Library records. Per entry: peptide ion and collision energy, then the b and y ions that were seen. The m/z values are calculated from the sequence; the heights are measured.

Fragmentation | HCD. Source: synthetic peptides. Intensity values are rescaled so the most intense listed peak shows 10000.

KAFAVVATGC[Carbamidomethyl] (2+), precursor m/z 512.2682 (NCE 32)
m/z:179.048 rel_int:10000 ann:y1
m/z:200.139 rel_int:311 ann:b2
m/z:236.070 rel_int:8901 ann:y2
m/z:308.694 rel_int:153 ann:b6++
m/z:337.118 rel_int:3657 ann:y3
m/z:347.208 rel_int:484 ann:b3
m/z:394.737 rel_int:55 ann:b8++
m/z:408.155 rel_int:1172 ann:y4
m/z:418.245 rel_int:907 ann:b4
m/z:507.223 rel_int:1146 ann:y5
m/z:517.313 rel_int:3484 ann:b5
m/z:616.382 rel_int:2607 ann:b6
m/z:687.419 rel_int:1862 ann:b7
m/z:788.466 rel_int:1221 ann:b8
m/z:845.488 rel_int:713 ann:b9

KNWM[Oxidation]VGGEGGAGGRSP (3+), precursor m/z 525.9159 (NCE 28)
m/z:116.071 rel_int:553 ann:y1
m/z:203.103 rel_int:112 ann:y2
m/z:237.127 rel_int:363 ann:y5++
m/z:243.145 rel_int:174 ann:b2
m/z:272.646 rel_int:1498 ann:y6++
m/z:288.634 rel_int:221 ann:b4++
m/z:301.156 rel_int:324 ann:y7++
m/z:329.667 rel_int:594 ann:y8++
m/z:338.168 rel_int:81 ann:b5++
m/z:359.204 rel_int:127 ann:y3
m/z:366.679 rel_int:331 ann:b6++
m/z:394.188 rel_int:90 ann:y9++
m/z:395.189 rel_int:343 ann:b7++
m/z:416.225 rel_int:1501 ann:y4
m/z:422.699 rel_int:87 ann:y10++
m/z:429.224 rel_int:312 ann:b3
m/z:451.210 rel_int:190 ann:y11++
m/z:459.711 rel_int:328 ann:b8++
m/z:473.247 rel_int:10000 ann:y5
m/z:488.221 rel_int:411 ann:b9++
m/z:500.744 rel_int:185 ann:y12++
m/z:516.732 rel_int:611 ann:b10++
m/z:544.284 rel_int:2205 ann:y6
m/z:552.251 rel_int:88 ann:b11++
m/z:576.260 rel_int:787 ann:b4
m/z:601.305 rel_int:1913 ann:y7
m/z:658.327 rel_int:3022 ann:y8
m/z:667.301 rel_int:66 ann:y14++
m/z:675.328 rel_int:1066 ann:b5
m/z:687.323 rel_int:256 ann:b14++
m/z:730.839 rel_int:95 ann:b15++
m/z:732.350 rel_int:535 ann:b6
m/z:787.369 rel_int:199 ann:y9
m/z:789.371 rel_int:994 ann:b7
m/z:844.391 rel_int:289 ann:y10
m/z:901.412 rel_int:454 ann:y11
m/z:918.414 rel_int:942 ann:b8
m/z:975.435 rel_int:293 ann:b9
m/z:1032.457 rel_int:985 ann:b10

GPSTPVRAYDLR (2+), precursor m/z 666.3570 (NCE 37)
m/z:155.081 rel_int:540 ann:b2
m/z:175.119 rel_int:1541 ann:y1
m/z:242.114 rel_int:288 ann:b3
m/z:288.203 rel_int:10000 ann:y2
m/z:343.161 rel_int:103 ann:b4
m/z:403.230 rel_int:53 ann:y3
m/z:495.280 rel_int:89 ann:y8++
m/z:545.804 rel_int:24 ann:y9++
m/z:566.293 rel_int:54 ann:y4
m/z:637.330 rel_int:197 ann:y5
m/z:637.846 rel_int:33 ann:y11++
m/z:695.383 rel_int:153 ann:b7
m/z:766.421 rel_int:71 ann:b8
m/z:989.553 rel_int:47 ann:y8
m/z:1044.511 rel_int:4717 ann:b10
m/z:1157.595 rel_int:64 ann:b11
m/z:1177.632 rel_int:22 ann:y10

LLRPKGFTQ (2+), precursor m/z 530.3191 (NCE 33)
m/z:147.076 rel_int:10000 ann:y1
m/z:227.175 rel_int:1625 ann:b2
m/z:248.124 rel_int:6680 ann:y2
m/z:333.227 rel_int:276 ann:b6++
m/z:383.277 rel_int:6128 ann:b3
m/z:395.193 rel_int:478 ann:y3
m/z:406.761 rel_int:862 ann:b7++
m/z:417.235 rel_int:415 ann:y7++
m/z:452.214 rel_int:227 ann:y4
m/z:457.285 rel_int:758 ann:b8++
m/z:473.777 rel_int:349 ann:y8++
m/z:480.329 rel_int:197 ann:b4
m/z:580.309 rel_int:158 ann:y5
m/z:608.424 rel_int:2471 ann:b5
m/z:665.446 rel_int:2546 ann:b6
m/z:677.362 rel_int:1571 ann:y6
m/z:812.514 rel_int:4250 ann:b7
m/z:833.463 rel_int:1467 ann:y7
m/z:913.562 rel_int:1659 ann:b8
m/z:946.547 rel_int:944 ann:y8

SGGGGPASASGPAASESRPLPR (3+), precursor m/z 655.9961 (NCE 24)
m/z:145.061 rel_int:334 ann:b2
m/z:175.119 rel_int:86 ann:y1
m/z:202.082 rel_int:370 ann:b3
m/z:259.104 rel_int:675 ann:b4
m/z:316.125 rel_int:1863 ann:b5
m/z:363.224 rel_int:388 ann:y6++
m/z:413.178 rel_int:175 ann:b6
m/z:471.262 rel_int:412 ann:y8++
m/z:482.309 rel_int:88 ann:y4
m/z:484.215 rel_int:998 ann:b7
m/z:506.780 rel_int:186 ann:y9++
m/z:571.247 rel_int:969 ann:b8
m/z:590.825 rel_int:1323 ann:y11++
m/z:619.336 rel_int:4089 ann:y12++
m/z:642.284 rel_int:779 ann:b9
m/z:662.852 rel_int:8901 ann:y13++
m/z:698.371 rel_int:9800 ann:y14++
m/z:729.316 rel_int:285 ann:b10
m/z:741.887 rel_int:10000 ann:y15++
m/z:777.405 rel_int:2280 ann:y16++
m/z:786.338 rel_int:118 ann:b11
m/z:825.932 rel_int:9023 ann:y17++
m/z:854.442 rel_int:2051 ann:y18++
m/z:882.953 rel_int:981 ann:y19++
m/z:911.464 rel_int:999 ann:y20++

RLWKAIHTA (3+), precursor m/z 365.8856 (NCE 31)
m/z:191.103 rel_int:5024 ann:y2
m/z:270.192 rel_int:10000 ann:b2
m/z:328.162 rel_int:7505 ann:y3
m/z:328.206 rel_int:2494 ann:b5++
m/z:384.748 rel_int:1462 ann:b6++
m/z:441.246 rel_int:1764 ann:y4
m/z:453.277 rel_int:7705 ann:b7++
m/z:456.272 rel_int:9604 ann:b3
m/z:512.283 rel_int:3132 ann:y5
m/z:584.367 rel_int:4275 ann:b4
m/z:640.378 rel_int:1560 ann:y6
m/z:655.404 rel_int:2223 ann:b5
m/z:768.488 rel_int:1445 ann:b6

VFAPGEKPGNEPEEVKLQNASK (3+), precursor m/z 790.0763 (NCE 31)
m/z:147.113 rel_int:546 ann:y1
m/z:234.145 rel_int:762 ann:y2
m/z:247.144 rel_int:9751 ann:b2
m/z:305.182 rel_int:370 ann:y3
m/z:318.181 rel_int:2294 ann:b3
m/z:394.735 rel_int:258 ann:y7++
m/z:419.225 rel_int:687 ann:y4
m/z:444.269 rel_int:554 ann:y8++
m/z:508.790 rel_int:328 ann:y9++
m/z:547.283 rel_int:804 ann:y5
m/z:573.312 rel_int:122 ann:y10++
m/z:621.838 rel_int:2294 ann:y11++
m/z:660.367 rel_int:1644 ann:y6
m/z:686.359 rel_int:94 ann:y12++
m/z:743.381 rel_int:99 ann:y13++
m/z:771.892 rel_int:214 ann:y14++
m/z:788.462 rel_int:1576 ann:y7
m/z:790.883 rel_int:446 ann:b15++
m/z:820.418 rel_int:4036 ann:y15++
m/z:884.465 rel_int:1013 ann:y16++
m/z:887.531 rel_int:817 ann:y8
m/z:948.987 rel_int:342 ann:y17++
m/z:977.497 rel_int:1423 ann:y18++
m/z:997.510 rel_int:197 ann:b10
m/z:1016.573 rel_int:507 ann:y9
m/z:1026.024 rel_int:10000 ann:y19++
m/z:1061.542 rel_int:3840 ann:y20++
m/z:1111.558 rel_int:117 ann:b21++
m/z:1126.553 rel_int:547 ann:b11
m/z:1135.077 rel_int:750 ann:y21++
m/z:1145.616 rel_int:254 ann:y10
m/z:1242.669 rel_int:1589 ann:y11
m/z:1371.711 rel_int:112 ann:y12
m/z:1481.691 rel_int:113 ann:b14
m/z:1639.829 rel_int:1227 ann:y15

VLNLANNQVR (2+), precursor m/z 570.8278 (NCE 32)
m/z:175.119 rel_int:1182 ann:y1
m/z:213.160 rel_int:3965 ann:b2
m/z:274.187 rel_int:599 ann:y2
m/z:315.670 rel_int:36 ann:y5++
m/z:327.203 rel_int:4595 ann:b3
m/z:351.188 rel_int:60 ann:y6++
m/z:402.246 rel_int:464 ann:y3
m/z:407.730 rel_int:288 ann:y7++
m/z:440.287 rel_int:385 ann:b4
m/z:464.752 rel_int:247 ann:y8++
m/z:511.324 rel_int:140 ann:b5
m/z:516.289 rel_int:1049 ann:y4
m/z:521.294 rel_int:158 ann:y9++
m/z:625.367 rel_int:24 ann:b6
m/z:630.332 rel_int:4888 ann:y5
m/z:701.369 rel_int:10000 ann:y6
m/z:739.410 rel_int:32 ann:b7
m/z:814.453 rel_int:3591 ann:y7
m/z:867.468 rel_int:26 ann:b8
m/z:928.496 rel_int:8438 ann:y8
m/z:1041.580 rel_int:529 ann:y9

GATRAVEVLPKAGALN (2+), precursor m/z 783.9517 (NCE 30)
m/z:133.061 rel_int:484 ann:y1
m/z:230.114 rel_int:246 ann:b3
m/z:246.145 rel_int:438 ann:y2
m/z:386.215 rel_int:232 ann:b4
m/z:445.241 rel_int:404 ann:y5
m/z:449.261 rel_int:212 ann:b9++
m/z:556.320 rel_int:434 ann:b6
m/z:573.336 rel_int:267 ann:y6
m/z:597.354 rel_int:1143 ann:b12++
m/z:625.864 rel_int:819 ann:b13++
m/z:661.383 rel_int:619 ann:b14++
m/z:670.388 rel_int:2382 ann:y7
m/z:685.363 rel_int:2318 ann:b7
m/z:717.925 rel_int:253 ann:b15++
m/z:897.515 rel_int:10000 ann:b9
m/z:994.568 rel_int:260 ann:b10
m/z:1011.583 rel_int:1254 ann:y10
m/z:1122.663 rel_int:1221 ann:b11
m/z:1193.700 rel_int:311 ann:b12

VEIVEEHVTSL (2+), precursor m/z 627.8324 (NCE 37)
m/z:110.071 rel_int:1650 ann:immonium H
m/z:132.102 rel_int:1068 ann:y1
m/z:219.134 rel_int:1361 ann:y2
m/z:229.118 rel_int:10000 ann:b2
m/z:320.182 rel_int:289 ann:y3
m/z:342.202 rel_int:1285 ann:b3
m/z:441.271 rel_int:214 ann:b4
m/z:556.309 rel_int:1095 ann:y5
m/z:685.352 rel_int:469 ann:y6
m/z:814.394 rel_int:814 ann:y7
m/z:836.415 rel_int:1068 ann:b7
m/z:913.463 rel_int:1012 ann:y8
m/z:1026.547 rel_int:591 ann:y9
m/z:1155.589 rel_int:217 ann:y10

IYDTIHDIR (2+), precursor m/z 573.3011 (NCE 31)
m/z:175.119 rel_int:1009 ann:y1
m/z:270.648 rel_int:502 ann:y4++
m/z:277.155 rel_int:1525 ann:b2
m/z:288.203 rel_int:9053 ann:y2
m/z:377.714 rel_int:1027 ann:y6++
m/z:392.182 rel_int:1050 ann:b3
m/z:403.230 rel_int:1140 ann:y3
m/z:435.227 rel_int:1333 ann:y7++
m/z:493.229 rel_int:1064 ann:b4
m/z:516.759 rel_int:3342 ann:y8++
m/z:540.289 rel_int:4319 ann:y4
m/z:653.373 rel_int:1655 ann:y5
m/z:754.421 rel_int:3450 ann:y6
m/z:858.399 rel_int:1278 ann:b7
m/z:869.448 rel_int:10000 ann:y7
m/z:1032.511 rel_int:4175 ann:y8